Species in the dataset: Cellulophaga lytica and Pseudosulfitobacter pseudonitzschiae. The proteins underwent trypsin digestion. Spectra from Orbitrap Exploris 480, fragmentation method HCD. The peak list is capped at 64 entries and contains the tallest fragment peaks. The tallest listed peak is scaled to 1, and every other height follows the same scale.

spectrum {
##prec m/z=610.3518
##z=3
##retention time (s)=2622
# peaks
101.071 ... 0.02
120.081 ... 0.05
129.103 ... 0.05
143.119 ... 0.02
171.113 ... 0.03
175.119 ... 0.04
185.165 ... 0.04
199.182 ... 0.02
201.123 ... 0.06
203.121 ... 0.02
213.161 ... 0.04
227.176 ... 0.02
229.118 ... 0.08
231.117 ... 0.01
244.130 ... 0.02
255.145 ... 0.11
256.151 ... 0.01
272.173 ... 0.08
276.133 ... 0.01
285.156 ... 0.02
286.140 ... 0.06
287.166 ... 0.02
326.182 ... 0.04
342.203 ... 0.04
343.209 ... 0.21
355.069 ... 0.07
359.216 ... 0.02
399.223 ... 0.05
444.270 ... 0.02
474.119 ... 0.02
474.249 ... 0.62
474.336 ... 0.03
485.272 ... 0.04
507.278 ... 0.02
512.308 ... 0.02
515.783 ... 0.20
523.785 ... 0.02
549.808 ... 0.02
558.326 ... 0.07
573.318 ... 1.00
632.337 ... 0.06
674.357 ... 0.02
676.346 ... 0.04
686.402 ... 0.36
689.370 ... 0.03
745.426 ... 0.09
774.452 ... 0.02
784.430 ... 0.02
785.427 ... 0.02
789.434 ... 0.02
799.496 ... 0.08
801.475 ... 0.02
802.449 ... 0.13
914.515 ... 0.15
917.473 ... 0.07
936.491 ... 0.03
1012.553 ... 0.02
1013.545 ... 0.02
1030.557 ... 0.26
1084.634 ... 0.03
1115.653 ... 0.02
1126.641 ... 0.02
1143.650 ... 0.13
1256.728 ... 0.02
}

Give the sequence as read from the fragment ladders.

The 3+ precursor ion, m/z 610.3518, has neutral mass 1828.034 Da.

We read the y series from the C-terminus, starting from water plus a proton (19.018):
y1 175.119: +156.101 = R
y2 272.173: +97.054 = P
y3 343.209: +71.036 = A
y4 474.249: +131.040 = M
y5 573.318: +99.069 = V
y6 686.402: +113.084 = L/I
y7 799.496: +113.094 = L/I
y8 914.515: +115.019 = D
y10 1084.634: +170.119 = possibly A + V, or G + L/I (order not shown)
MH+ - last y ion: 744.41 = an open gap

Series: b; read from: N-terminus; start: a proton (1.007):
b2 229.118: +228.111 = possibly D + L/I, or E + V, or M + P (order not shown)
b4 485.272: +256.154 = possibly K + Q (order not shown)
b5 632.337: +147.065 = F
b6 745.426: +113.089 = L/I
b7 802.449: +57.023 = G
b9 1030.557: +228.108 = possibly D + L/I, or E + V, or M + P (order not shown)
b10 1143.650: +113.093 = L/I
b11 1256.728: +113.078 = L/I

Between the cleavages of b 802.449 and y 914.515, by the precursor mass: 113.08 = L/I

From these steps alone: <gap 228.111><gap 256.154>FLGLDLLVMAPR. Read L as L or I.

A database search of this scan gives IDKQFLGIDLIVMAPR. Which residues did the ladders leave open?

- ID: calculated 228.111, observed 228.111
- KQ: calculated 256.154, observed 256.154
Its calculated mass is 1828.028 Da, and the precursor gives 1828.034.

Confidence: 0.99
Peaks accounted for:
  101.071 imm(Q)
  120.081 imm(F)
  143.119 int(LG-CO)
  171.113 int(LG)
  175.119 y1
  185.165 int(IV-CO)
  199.182 int(LI-CO)
  201.123 a2
  203.121 int(VM-CO)
  213.161 int(IV)
  227.176 int(LI)
  229.118 b2
  231.117 int(VM)
  244.130 int(DK)
  255.145 y2-NH3
  272.173 y2
  276.133 int(QF)
  286.140 int(GID)
  287.166 y5^2+
  326.182 y3-NH3
  342.203 int(IDL)
  343.209 y3
  399.223 int(LGID)
  474.249 y4
  485.272 b4
  507.278 b9-NH3^2+
  515.783 b9^2+
  573.318 y5
  632.337 b5
  686.402 y6
  745.426 b6
  774.452 a7
  784.430 b7-H2O
  785.427 b7-NH3
  799.496 y7
  802.449 b7
  914.515 y8
  1012.553 b9-H2O
  1013.545 b9-NH3
  1030.557 b9
  1084.634 y10
  1115.653 a10
  1143.650 b10
  1256.728 b11